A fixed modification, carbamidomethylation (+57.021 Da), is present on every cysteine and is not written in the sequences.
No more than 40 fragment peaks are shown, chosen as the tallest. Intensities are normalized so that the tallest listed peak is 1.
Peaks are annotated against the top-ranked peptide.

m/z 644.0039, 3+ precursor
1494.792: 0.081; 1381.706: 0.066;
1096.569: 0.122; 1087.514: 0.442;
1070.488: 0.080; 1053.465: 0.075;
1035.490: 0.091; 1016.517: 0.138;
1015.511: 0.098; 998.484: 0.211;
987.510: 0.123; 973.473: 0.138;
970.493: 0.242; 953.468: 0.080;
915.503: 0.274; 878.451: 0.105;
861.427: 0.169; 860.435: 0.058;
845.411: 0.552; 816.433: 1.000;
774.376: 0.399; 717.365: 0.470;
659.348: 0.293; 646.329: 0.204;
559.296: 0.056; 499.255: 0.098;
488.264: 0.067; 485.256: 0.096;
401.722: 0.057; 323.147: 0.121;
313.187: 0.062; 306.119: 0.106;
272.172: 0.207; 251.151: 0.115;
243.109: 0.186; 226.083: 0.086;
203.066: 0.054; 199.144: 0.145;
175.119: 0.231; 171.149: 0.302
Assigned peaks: y1+ (175.12); y5+ (488.26); y6+ (559.30); y7+ (646.33); y8+ (717.37); y9+ (816.43); y10+ (915.50); y14+ (1381.71); y15+ (1494.79); b3+ (323.15); b8+ (878.45); b9+ (1015.51); b3-NH3+ (306.12); b8-H2O+ (860.44); b8-NH3+ (861.43); b9-NH3+ (998.48); b9-H2O++ (499.26); b10-H2O+ (1096.57); a9+ (987.51); internal-VV-CO (171.15); internal-VV (199.14); internal-QGG (243.11); internal-HI (251.15)
Top hit: QGHILTNNHVVASAAQGGR, 99%
Modifications: none; Elemental formula: C80H132N30O26; Monoisotopic mass: 1928.9929 Da; Precursor mass error: -1.6 ppm; Matched intensity: 59%; Backbone bonds with an ion: 11 of 18; Measured neutral mass: 1928.990 Da

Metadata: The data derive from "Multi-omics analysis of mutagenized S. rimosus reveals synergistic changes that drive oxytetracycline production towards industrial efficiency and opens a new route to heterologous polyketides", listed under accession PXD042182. The sample was obtained from Streptomyces rimosus subsp. rimosus. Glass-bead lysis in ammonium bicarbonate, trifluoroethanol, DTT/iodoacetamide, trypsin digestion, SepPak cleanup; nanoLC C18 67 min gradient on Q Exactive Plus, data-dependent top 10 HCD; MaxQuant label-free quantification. Recorded for this sample: material: cells. The enzyme used for digestion was trypsin. Multiply charged fragments may be listed at their singly charged m/z, since the data were charge-deconvoluted.